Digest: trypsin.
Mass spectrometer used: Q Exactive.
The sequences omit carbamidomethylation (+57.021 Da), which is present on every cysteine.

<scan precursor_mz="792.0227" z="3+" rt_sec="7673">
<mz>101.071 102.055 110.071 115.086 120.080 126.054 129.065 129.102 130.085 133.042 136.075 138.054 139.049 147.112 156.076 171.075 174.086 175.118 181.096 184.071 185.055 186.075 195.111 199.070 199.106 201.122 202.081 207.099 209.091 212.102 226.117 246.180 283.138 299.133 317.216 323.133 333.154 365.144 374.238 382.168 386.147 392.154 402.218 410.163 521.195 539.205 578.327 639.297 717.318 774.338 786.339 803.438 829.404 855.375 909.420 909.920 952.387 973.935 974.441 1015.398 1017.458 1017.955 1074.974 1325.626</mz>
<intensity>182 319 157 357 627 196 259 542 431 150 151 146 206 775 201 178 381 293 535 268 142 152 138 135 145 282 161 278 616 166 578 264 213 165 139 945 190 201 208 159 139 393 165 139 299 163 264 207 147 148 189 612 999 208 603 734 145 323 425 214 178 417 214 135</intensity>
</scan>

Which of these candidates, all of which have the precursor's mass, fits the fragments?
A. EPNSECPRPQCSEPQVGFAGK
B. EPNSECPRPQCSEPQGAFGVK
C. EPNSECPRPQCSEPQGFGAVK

The peptide is EPNSECPRPQCSEPQGFGAVK (C). Looking at matched b and y ions, we get 8 for A, 9 for B and 11 for C.

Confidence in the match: 0.99
Identified fragments: y15++ = 829.404; b3-H2O = 323.133; y1 = 147.112; y16++ isotope = 909.920; F immonium = 120.080; b2-H2O = 209.091; y8 = 803.438; y16++ = 909.420; internal PQ = 226.117; y1-H2O = 129.102; y1-NH3 = 130.085; y17++ isotope = 974.441; y18++ isotope = 1017.955; internal NS-CO = 174.086; y17++ = 973.935; a1 = 102.055; internal NS-H2O = 184.071; y2 = 246.180; y6 = 578.327; internal GA = 129.065; internal PQG = 283.138; y4 = 374.238; internal PRPQC = 639.297; internal QGF = 333.154; precursor-NH3+++ = 786.339; Q immonium = 101.071; y18++ = 1017.458; internal PN = 212.102; y8++ = 402.218; internal PNS = 299.133; b5-H2O = 539.205; internal NS = 202.081; C(cam) immonium = 133.042; a2 = 199.106; b8-H2O = 952.387; b4-H2O = 410.163; y3 = 317.216; internal PQC = 386.147